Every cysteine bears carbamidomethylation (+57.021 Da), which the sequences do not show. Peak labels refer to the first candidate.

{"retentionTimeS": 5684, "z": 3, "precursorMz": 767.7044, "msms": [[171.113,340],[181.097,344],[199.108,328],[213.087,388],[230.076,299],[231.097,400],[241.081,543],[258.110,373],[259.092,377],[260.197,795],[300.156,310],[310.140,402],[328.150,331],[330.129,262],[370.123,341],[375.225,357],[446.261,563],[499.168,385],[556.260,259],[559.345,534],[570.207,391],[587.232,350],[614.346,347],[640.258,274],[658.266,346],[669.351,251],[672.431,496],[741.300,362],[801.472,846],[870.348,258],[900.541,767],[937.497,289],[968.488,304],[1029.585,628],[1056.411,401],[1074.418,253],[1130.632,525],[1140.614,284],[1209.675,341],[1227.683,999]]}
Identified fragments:
| m/z | ion |
|---|---|
| 260.197 | y2 |
| 375.225 | y3 |
| 446.261 | y4 |
| 559.345 | y5 |
| 672.431 | y6 |
| 801.472 | y7 |
| 900.541 | y8 |
| 1029.585 | y9 |
| 1130.632 | y10 |
| 1227.683 | y11 |
| 614.346 | y11^2+ |
| 258.110 | b2 |
| 587.232 | b5 |
| 658.266 | b6 |
| 1074.418 | b10 |
| 1209.675 | y11-H2O |
| 241.081 | b2-NH3 |
| 370.123 | b3-NH3 |
| 499.168 | b4-NH3 |
| 570.207 | b5-NH3 |
| 640.258 | b6-H2O |
| 741.300 | b7-H2O |
| 870.348 | b8-H2O |
| 1056.411 | b10-H2O |
| 171.113 | internal PT-CO |
| 181.097 | internal PT-H2O |
| 199.108 | internal PT |
| 213.087 | internal DP |
| 231.097 | internal TE |
| 259.092 | internal EE |
| 300.156 | internal LAD |
| 310.140 | internal PTE-H2O |
| 328.150 | internal PTE |
| 330.129 | internal EEA |
| 556.260 | internal PTEVE |
| 669.351 | internal PTEVEL |
Sequences that fit:
- QEEEAATEADPTEVELLADIK (99%)
Modified residues: none
Calculated mass: 2300.0907 Da
Precursor mass error: +0.3 ppm
Explained intensity: 93%
Bond coverage: 13 of 20
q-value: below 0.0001
Protein: Large-conductance mechanosensitive channel (mscL, A0AAX1K4D4)
Position in protein: 100-120
Organism: Streptococcus mutans
Order not fixed by the main ion series: Q1-E2, E3-A5, T7-D10, I20-K21

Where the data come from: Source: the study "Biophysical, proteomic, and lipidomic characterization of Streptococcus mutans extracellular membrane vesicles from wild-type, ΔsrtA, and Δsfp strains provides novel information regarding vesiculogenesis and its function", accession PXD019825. This one is from Streptococcus mutans serotype C. Sample details: material: cytoplasmic membrane; medium: Terleckyj defined medium; genotype: wild type. The proteins had been digested by trypsin. Spectrometer: Q Exactive HF.